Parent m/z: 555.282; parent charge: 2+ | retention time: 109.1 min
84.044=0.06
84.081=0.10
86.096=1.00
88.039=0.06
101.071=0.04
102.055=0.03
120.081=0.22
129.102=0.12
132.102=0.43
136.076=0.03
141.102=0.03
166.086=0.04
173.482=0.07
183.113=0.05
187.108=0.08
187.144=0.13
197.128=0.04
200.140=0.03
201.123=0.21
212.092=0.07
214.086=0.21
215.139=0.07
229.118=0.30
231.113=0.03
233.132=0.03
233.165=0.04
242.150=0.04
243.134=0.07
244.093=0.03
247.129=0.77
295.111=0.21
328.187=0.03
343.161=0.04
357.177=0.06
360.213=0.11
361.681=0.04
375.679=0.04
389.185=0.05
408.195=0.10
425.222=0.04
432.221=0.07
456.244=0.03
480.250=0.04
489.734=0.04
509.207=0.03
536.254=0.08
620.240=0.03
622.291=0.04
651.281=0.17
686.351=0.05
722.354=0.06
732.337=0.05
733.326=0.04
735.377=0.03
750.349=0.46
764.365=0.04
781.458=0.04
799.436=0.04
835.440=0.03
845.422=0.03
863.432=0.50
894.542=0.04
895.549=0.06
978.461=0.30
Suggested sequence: FM(ox)LQDVLDL 70%; alternatively FM(ox)LQDVIDL 30%
These differ only by I and L, which have the same mass.
Observed mass: 1108.549 Da
Interpreted peaks (first sequence): 86.096: imm(L/I), 247.129: y2, 863.432: b7, 750.349: b6, 132.102: y1, 978.461: b8, 229.118: y2-H2O, 120.081: imm(F), 295.111: b2, 651.281: b5, 360.213: y3, 408.195: b3, 536.254: b4, 84.044: imm(Q-NH3), 357.177: int(LQD), 88.039: imm(D), 722.354: a6, 732.337: b6-H2O, 686.351: b6-CH4SO, 389.185: int(M(ox)LQ), 242.150: int(LQ), 733.326: b6-NH3, 343.161: int(QDV), 101.071: imm(Q), 799.436: b7-CH4SO, 845.422: b7-H2O, 456.244: int(LQDV), 231.113: b2-CH4SO, 835.440: a7, 328.187: int(DVL), 244.093: int(QD)

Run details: Taxon: Homo sapiens. Sample details: run type: fraction series; strain: SK-N-MC expressing HLA-A*02:01; material: cells; health: Ewing sarcoma; treatment: interferon gamma; dose: 100 IU/mL; time: 24 h; extract: HLA class I peptides (bb7.2 immunoprecipitation); fraction: 5. Sample preparation did not include digestion with a protease. Measured on Orbitrap Fusion (HCD).